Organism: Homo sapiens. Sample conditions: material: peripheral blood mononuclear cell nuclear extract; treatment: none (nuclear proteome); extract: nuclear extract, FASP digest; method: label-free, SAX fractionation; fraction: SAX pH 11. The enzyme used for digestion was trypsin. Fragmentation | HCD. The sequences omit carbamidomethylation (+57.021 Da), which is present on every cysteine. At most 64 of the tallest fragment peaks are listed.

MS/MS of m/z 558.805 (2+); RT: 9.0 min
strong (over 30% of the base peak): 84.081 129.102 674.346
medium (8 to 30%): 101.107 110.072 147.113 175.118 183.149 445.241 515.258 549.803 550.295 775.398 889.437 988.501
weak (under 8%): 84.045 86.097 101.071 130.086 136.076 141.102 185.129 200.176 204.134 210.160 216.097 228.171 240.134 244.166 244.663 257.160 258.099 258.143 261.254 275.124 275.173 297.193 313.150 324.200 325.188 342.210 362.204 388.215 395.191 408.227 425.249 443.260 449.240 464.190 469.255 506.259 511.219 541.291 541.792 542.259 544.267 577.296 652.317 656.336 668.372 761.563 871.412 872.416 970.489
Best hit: KVNTPAGSSQK (near certain, 99%)
Molecular formula: C46H81N15O17 | Calculated mass: 1115.5935 Da | Source protein: Vacuolar protein sorting-associated protein 72 homolog (VPS72, Q15906) | Protein positions: 100-110 | Organism: Homo sapiens | Measured neutral mass: 1115.595 Da | Residues whose order the peaks leave open: none
Ion assignments: 84.045 (immonium Q-NH3), 84.081 (immonium K-NH3), 101.071 (immonium Q), 101.107 (a1), 129.102 (y1-H2O), 130.086 (y1-NH3), 147.113 (y1), 200.176 (a2), 210.160 (b2-H2O), 216.097 (int. NT), 228.171 (b2), 257.160 (y2-H2O), 258.143 (y2-NH3), 275.173 (y2), 313.150 (int. NTP), 324.200 (b3-H2O), 325.188 (b3-NH3), 342.210 (b3), 362.204 (y3), 425.249 (b4-H2O), 443.260 (b4), 449.240 (y4), 506.259 (y5), 549.803 (parent-H2O²⁺), 550.295 (parent-NH3²⁺), 577.296 (y6), 656.336 (y7-H2O), 668.372 (b7), 674.346 (y7), 775.398 (y8), 871.412 (y9-H2O), 872.416 (y9-NH3), 889.437 (y9), 970.489 (b10), 988.501 (y10)